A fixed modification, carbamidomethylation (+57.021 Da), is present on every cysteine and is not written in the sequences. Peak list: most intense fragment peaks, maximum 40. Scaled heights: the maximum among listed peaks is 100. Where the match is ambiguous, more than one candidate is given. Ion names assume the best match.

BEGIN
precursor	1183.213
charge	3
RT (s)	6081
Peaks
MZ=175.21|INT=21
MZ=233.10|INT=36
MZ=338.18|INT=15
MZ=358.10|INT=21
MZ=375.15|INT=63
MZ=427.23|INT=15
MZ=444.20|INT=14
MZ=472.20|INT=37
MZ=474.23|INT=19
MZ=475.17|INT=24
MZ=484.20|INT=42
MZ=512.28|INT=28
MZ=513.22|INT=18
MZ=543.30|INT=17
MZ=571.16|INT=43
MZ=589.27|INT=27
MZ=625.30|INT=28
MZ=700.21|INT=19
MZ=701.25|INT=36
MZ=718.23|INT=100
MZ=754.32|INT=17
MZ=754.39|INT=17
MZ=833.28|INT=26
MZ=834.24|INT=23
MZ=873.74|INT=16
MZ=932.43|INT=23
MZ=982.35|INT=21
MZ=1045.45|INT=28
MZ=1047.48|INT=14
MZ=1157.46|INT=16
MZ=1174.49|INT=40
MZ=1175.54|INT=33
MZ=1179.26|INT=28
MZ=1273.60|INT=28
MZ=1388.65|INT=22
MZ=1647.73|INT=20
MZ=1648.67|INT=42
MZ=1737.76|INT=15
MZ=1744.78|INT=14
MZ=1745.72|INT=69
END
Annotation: y1 = 175.21 | y2 = 338.18 | y3 = 475.17 | y4 = 589.27 | y5 = 718.23 | y6 = 833.28 | y7 = 932.43 | y8 = 1045.45 | y9 = 1174.49 | y10 = 1273.60 | y13 = 1647.73 | y14 = 1744.78 | b3 = 375.15 | b4 = 512.28 | b5 = 625.30 | b6 = 754.32 | b8 = 982.35 | y4-H2O = 571.16 | y5-H2O = 700.21 | y5-NH3 = 701.25 | y9-NH3 = 1157.46 | y24-H2O^2 = 1388.65 | b3-NH3 = 358.10 | a2 = 233.10 | a4 = 484.20 | y9 isotope = 1175.54
Possible identities: {"LFNHLENNQSQSNGGYPPYNVELVDENHYR": "99%"}
Mods: none
Monoisotopic mass: 3546.6189 Da
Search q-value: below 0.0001
Precursor neutral mass: 3546.617 Da

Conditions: The material is from Escherichia coli. The study compares the proteome of an ancestral methanol-dependent Escherichia coli strain (BW25113 ΔfrmA ΔtpiA expressing mdh, hps and phi) grown on methanol plus pyruvate with that of an evolved synthetic methylotroph grown on methanol alone. Five biological replicate cultures per strain were harvested at mid-exponential phase and analysed by label-free proteomics. Enzyme used for proteolysis: trypsin. MS used: Orbitrap Fusion Lumos. MS2 resolution: low (0.5 m/z tolerance).